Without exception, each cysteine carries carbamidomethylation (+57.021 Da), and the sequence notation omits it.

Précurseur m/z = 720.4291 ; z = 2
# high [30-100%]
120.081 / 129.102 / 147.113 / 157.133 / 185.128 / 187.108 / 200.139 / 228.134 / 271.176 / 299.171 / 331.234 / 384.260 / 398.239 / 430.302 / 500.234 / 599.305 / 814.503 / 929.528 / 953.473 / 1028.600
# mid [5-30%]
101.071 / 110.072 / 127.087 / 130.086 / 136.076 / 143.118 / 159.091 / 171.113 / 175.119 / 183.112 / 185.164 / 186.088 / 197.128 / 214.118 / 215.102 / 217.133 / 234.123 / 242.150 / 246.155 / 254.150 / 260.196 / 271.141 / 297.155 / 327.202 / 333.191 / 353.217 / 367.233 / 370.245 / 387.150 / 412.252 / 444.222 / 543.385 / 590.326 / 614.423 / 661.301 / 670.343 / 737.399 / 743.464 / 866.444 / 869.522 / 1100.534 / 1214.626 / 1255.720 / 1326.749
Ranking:
  LQGLREAQRQIK	0.98
Modified residues: none | Molecular formula: C61H110N22O18 | Calculated mass: 1438.8368 Da | Precursor error: +4.7 ppm | Neutral mass: 1438.844 Da | Residues the ladder does not order: R5-E6, A7-Q10
Labelled peaks:
immonium Q 101.071
y_1-H2O+ 129.102
y_1-NH3+ 130.086
y_1+ 147.113
b_2+ 242.150
y_2+ 260.196
a_3+ 271.176
b_3+ 299.171
y_3-H2O+ 370.245
a_4+ 384.260
b_4+ 412.252
y_6+ 743.464
y_8+ 1028.600
y_11+ 1326.749
Probable co-eluting peptide: AGVNFSEFTGVWK (2+, m/z 721.36): b_3+ 228.134, y_2+ 333.191, y_5+ 590.326, y_6+ 737.399, y_7+ 866.444, y_8+ 953.473, y_9+ 1100.534

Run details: The sample comes from Mus musculus. Conditions of this sample: genotype: wild type. The digest was prepared with trypsin. Instrument and fragmentation method: Q Exactive Plus, HCD.